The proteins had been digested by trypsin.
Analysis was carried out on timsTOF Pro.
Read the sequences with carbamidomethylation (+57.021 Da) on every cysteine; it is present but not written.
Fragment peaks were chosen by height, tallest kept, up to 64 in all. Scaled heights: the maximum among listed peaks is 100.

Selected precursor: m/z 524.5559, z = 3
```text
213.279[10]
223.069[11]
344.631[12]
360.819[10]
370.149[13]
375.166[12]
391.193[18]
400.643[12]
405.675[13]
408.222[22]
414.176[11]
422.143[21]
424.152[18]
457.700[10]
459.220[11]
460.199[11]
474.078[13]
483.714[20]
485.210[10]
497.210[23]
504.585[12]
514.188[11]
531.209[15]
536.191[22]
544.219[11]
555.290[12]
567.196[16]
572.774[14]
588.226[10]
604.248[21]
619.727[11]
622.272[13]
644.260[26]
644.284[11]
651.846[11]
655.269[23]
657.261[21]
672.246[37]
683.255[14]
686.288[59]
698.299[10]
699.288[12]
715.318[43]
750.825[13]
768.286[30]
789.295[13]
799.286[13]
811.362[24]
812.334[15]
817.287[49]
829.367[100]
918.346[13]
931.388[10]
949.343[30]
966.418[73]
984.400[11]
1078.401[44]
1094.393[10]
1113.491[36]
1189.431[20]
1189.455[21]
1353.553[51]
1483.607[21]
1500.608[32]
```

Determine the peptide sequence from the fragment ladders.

Given a precursor m/z of 524.5559 and a charge of 3+, the neutral mass equals 1570.646 Da.

From a start of water plus a proton (19.018), the y ions read from the C-terminal end:
y(n) 408.222: +389.204 = an unresolved gap
y(n) 555.290: +147.068 = F
y(n) 715.318: +160.028 = C(+57.02)
y(n) 829.367: +114.049 = N
y(n) 966.418: +137.051 = H
y(n) 1113.491: +147.073 = F
y(n) 1500.608: +387.117 = an unresolved gap
Last y -> MH+ (whole peptide): 71.05 = A

The steps fix A[387.117]FHNCF[389.204], where a mass stands for residues that they leave open.

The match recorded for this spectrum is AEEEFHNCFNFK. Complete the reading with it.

EEE weighs 387.128, for the gap of 387.117.
NFK weighs 389.206, for the gap of 389.204.
Its calculated mass is 1570.651 Da, and the precursor gives 1570.646.

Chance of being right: 99%
Interpreted peaks:
| m/z | ion |
|---|---|
| 391.19 | y3-NH3 |
| 408.22 | y3 |
| 414.18 | int. EFH |
| 483.71 | y7++ |
| 536.19 | int. NCFN |
| 555.29 | y4 |
| 588.23 | b5-H2O |
| 686.29 | y10++ |
| 698.30 | y5-NH3 |
| 715.32 | y5 |
| 812.33 | y6-NH3 |
| 829.37 | y6 |
| 966.42 | y7 |
| 1113.49 | y8 |
| 1353.55 | y10-H2O |
| 1483.61 | y11-NH3 |
| 1500.61 | y11 |